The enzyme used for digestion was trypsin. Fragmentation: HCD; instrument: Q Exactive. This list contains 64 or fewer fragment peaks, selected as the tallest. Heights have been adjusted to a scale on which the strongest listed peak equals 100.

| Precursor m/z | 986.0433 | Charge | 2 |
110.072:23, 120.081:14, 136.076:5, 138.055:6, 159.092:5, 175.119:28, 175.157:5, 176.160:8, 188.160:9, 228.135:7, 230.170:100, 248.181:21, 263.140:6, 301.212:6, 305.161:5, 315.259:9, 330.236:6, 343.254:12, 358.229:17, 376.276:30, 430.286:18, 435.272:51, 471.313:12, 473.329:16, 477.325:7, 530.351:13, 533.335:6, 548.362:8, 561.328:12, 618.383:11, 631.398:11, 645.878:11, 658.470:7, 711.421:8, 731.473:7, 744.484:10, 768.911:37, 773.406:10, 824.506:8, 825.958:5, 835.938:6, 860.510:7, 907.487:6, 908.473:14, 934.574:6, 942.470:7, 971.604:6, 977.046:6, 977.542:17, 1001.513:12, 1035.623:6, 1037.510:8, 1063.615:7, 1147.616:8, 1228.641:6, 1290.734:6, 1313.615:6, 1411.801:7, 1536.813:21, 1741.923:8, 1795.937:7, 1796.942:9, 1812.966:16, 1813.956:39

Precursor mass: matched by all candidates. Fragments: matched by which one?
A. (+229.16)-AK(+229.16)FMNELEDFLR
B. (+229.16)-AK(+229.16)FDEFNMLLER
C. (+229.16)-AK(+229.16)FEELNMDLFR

(+229.16)-AK(+229.16)FEELNMDLFR, candidate C.

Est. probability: 99%
Fragment ions:
120.081 → imm F
175.119 → y1
230.170 → whole tag
301.212 → b1
305.161 → y2-NH3
435.272 → y3
645.878 → b7++
658.470 → b2
768.911 → b9++
835.938 → y11++
908.473 → y7
934.574 → b4
977.046 → p-H2O++
977.542 → p-NH3++
1035.623 → a5
1037.510 → y8
1063.615 → b5
1290.734 → b7
1313.615 → y10
1536.813 → b9
1796.942 → b11